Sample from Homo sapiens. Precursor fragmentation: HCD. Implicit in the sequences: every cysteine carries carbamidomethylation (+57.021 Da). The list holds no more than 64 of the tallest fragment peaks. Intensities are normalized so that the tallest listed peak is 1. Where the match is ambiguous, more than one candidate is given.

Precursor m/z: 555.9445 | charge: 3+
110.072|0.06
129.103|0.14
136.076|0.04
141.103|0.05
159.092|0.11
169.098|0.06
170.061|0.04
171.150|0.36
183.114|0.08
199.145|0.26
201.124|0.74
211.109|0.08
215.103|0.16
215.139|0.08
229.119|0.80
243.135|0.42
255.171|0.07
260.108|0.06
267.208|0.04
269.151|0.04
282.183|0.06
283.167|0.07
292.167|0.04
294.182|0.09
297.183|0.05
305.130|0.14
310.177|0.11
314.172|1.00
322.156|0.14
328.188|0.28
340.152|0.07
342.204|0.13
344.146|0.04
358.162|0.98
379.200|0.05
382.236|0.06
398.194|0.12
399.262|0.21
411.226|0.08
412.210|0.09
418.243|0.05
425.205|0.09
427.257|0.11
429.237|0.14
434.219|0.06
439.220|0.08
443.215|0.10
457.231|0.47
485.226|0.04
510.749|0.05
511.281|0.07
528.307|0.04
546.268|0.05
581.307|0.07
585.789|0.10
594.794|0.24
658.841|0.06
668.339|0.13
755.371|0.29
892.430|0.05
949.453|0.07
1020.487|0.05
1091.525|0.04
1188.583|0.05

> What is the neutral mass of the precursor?
1664.812 Da, i.e. (m/z − 1.00728) × 3.

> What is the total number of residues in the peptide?
15 residues.

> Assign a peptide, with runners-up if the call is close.
#1 WYKPAAGHSSYSVGR (prob. 99%)

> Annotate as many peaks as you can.
ion	m/z
y7+	755.371
y12++	594.794
a2+	322.156
y6+	668.339
W immonium	159.092
y12-H2O++	585.789
y9+	949.453
y5+	581.307
H immonium	110.072
y13++	658.841
y4+	418.243
y8+	892.430
y10+	1020.487
y11++	546.268
y12+	1188.583
y10++	510.749
Y immonium	136.076
y11+	1091.525